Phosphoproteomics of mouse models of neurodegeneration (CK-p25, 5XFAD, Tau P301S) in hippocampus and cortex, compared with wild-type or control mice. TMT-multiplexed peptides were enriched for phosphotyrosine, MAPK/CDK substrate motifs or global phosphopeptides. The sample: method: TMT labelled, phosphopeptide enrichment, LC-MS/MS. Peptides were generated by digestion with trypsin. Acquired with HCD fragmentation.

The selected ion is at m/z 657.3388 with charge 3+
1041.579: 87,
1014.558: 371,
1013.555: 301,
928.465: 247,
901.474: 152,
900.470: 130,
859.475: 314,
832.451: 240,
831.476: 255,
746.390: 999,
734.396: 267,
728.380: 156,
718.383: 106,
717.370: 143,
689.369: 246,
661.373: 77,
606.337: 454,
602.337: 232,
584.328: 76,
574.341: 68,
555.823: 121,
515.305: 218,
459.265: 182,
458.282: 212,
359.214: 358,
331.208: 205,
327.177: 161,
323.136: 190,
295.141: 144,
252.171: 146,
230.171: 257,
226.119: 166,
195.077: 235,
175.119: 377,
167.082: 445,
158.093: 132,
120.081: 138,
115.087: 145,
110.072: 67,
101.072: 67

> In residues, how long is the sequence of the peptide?
16 amino acid residues.

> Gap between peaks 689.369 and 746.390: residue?
Peak-to-peak difference 57.021; matches glycine (G), residue mass 57.021.

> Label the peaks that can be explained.
175.119 (y1); 331.208 (y3); 459.265 (y4); 606.337 (y5); 734.396 (y6); 359.214 (b1); 458.282 (b2); 515.305 (b3); 602.337 (b4); 689.369 (b5); 746.390 (b6); 859.475 (b7); 158.093 (y1-NH3); 717.370 (y6-NH3); 900.470 (y8-H3PO4); 1013.555 (y9-H3PO4); 584.328 (b4-H2O); 728.380 (b6-H2O); 1041.579 (b9-H3PO4); 574.341 (a4); 661.373 (a5); 831.476 (a7); 226.119 (int(PQ)); 101.072 (imm Q); 120.081 (imm F); 230.171 (cleaved tag); 1014.558 (y9-H3PO4 M+1)

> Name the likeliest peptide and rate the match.
#1 [TMT6plex]-EVGSSGLLS[Phospho]PQFQGVR: 99%

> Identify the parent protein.
Protein KHNYN (Khnyn, Q80U38), residues 206 to 221.

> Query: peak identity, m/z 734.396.
m/z 734.396: y6, the last 6 residues (QFQGVR), charge 1+.

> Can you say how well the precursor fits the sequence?
The theoretical m/z is 657.3364, which gives an error of +3.7 ppm.

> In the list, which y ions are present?
y1, y3, y4, y5 and y6.